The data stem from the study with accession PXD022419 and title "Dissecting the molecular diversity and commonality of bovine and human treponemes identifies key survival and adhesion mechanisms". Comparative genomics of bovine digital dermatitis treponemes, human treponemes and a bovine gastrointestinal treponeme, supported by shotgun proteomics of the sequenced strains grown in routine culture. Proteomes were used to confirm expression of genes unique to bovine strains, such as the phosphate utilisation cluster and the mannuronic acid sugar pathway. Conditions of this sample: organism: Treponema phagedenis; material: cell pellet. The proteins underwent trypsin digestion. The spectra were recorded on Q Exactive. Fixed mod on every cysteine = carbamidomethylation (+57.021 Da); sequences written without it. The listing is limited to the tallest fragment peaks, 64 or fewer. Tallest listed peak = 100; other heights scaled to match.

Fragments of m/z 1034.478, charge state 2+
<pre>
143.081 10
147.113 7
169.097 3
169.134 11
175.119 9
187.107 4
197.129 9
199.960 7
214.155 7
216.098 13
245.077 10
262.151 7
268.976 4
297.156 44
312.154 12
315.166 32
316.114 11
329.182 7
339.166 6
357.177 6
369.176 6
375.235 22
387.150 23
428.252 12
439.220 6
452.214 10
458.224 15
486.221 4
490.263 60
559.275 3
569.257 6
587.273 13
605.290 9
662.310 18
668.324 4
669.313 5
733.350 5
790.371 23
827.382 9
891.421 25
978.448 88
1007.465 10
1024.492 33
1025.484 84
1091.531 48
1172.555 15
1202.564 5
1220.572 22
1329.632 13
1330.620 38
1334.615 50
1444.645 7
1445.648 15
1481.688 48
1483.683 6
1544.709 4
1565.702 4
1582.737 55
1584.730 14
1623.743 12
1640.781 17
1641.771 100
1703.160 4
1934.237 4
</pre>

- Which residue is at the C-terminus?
  Arginine, symbol R.

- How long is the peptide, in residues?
  Number of residues: 20.

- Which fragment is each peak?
  175.119 = y1 +R, 262.151 = y2 +S, 375.235 = y3 +I, 490.263 = y4 +D, 605.290 = y5 +N[Deamidated], 662.310 = y6 +G, 733.350 = y7 +A, 790.371 = y8 +G, 891.421 = y9 +T, 978.448 = y10 +S, 1091.531 = y11 +I, 1220.572 = y12 +E, 1334.615 = y13 +N, 1481.688 = y14 +F, 1582.737 = y15 +T, 143.081 = b2 +AA, 387.150 = b4 +ED, 486.221 = b5 +V, 587.273 = b6 +T, 1202.564 = y12-H2O, 1565.702 = y15-NH3, 569.257 = b6-H2O, 1445.648 = b15-H2O, 458.224 = a5, 559.275 = a6, 245.077 = int ED, 316.114 = int AED, 339.166 = int NEI-H2O, 357.177 = int NEI

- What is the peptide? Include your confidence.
  AAEDVTFNEISTGAGN[Deamidated]DISR (very high)